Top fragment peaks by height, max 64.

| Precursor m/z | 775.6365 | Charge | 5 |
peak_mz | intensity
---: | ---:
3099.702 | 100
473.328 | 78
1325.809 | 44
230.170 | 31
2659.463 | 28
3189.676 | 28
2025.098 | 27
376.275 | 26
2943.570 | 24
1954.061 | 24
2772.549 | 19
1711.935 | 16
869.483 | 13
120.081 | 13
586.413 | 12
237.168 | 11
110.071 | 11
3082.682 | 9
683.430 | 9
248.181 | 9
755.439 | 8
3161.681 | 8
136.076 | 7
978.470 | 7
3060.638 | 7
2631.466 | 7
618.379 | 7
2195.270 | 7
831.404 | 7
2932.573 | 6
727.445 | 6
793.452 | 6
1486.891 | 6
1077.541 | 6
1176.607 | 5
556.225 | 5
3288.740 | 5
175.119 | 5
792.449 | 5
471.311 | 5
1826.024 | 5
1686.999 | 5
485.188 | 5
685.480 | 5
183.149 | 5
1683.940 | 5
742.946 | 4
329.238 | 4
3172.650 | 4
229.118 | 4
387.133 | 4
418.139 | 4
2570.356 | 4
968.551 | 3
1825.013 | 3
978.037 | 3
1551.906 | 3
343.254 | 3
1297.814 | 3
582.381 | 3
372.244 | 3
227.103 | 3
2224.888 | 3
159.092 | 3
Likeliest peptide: [TMT6plex]-LQFHNVK[TMT6plex]PEC[Carbamidomethyl]LEAYNK[TMT6plex]IC[Carbamidomethyl]QEVLPK[TMT6plex]
How sure: near certain
Runners-up: none
Mods: a TMT 6/10/11-plex tag on the N-terminus, a TMT 6/10/11-plex tag on K7, carbamidomethylation on C10, a TMT 6/10/11-plex tag on K16, carbamidomethylation on C18 and a TMT 6/10/11-plex tag on K24
Matched intensity: 68%
Bonds covered: 21 of 23
From protein: Protein NipSnap homolog 2 (NIPSNAP2, O75323)
Position in protein: 76-99
Protein's organism: Homo sapiens
Precursor neutral mass: 3873.146 Da
Annotation: 473.328 = y2 | 1325.809 = b7 | 230.170 = cleaved tag | 2659.463 = b16 | 3189.676 = b20 | 2025.098 = b13 | 376.275 = y1 | 1954.061 = b12 | 2772.549 = b17 | 1711.935 = b10 | 869.483 = b5 | 120.081 = imm(F) | 586.413 = y3 | 237.168 = y2^2 | 110.071 = imm(H) | 683.430 = int VK[TMT6plex]PE | 755.439 = b4 | 3161.681 = a20 | 136.076 = imm(Y) | 3060.638 = b19 | 2631.466 = a16 | 618.379 = b3 | 2932.573 = b18 | 727.445 = a4 | 3288.740 = b21 | 471.311 = b2 | 1826.024 = b11 isotope | 1686.999 = y10 | 685.480 = y4 | 1683.940 = a10 | 3172.650 = b20-NH3 | 229.118 = int EV | 387.133 = int PEC[Carbamidomethyl] | 418.139 = int C[Carbamidomethyl]QE | 968.551 = b6 | 1825.013 = b11 | 1551.906 = b9 | 343.254 = b1 | 1297.814 = a7 | 227.103 = int PE

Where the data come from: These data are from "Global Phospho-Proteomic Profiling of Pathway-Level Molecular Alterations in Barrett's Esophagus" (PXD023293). Species sampled: Homo sapiens. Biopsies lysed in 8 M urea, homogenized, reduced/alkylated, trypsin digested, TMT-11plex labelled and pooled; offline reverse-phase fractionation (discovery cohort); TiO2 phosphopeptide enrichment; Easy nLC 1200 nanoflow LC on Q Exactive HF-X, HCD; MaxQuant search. Sample details: material: esophageal biopsy; multiplexed: Barrett's esophagus, paired adjacent normal and non-Barrett's control biopsies. Proteolysis: trypsin. Instrument | Q Exactive HF-X. Processing: isotope clusters collapsed and converted to charge 1; other peaks left as measured.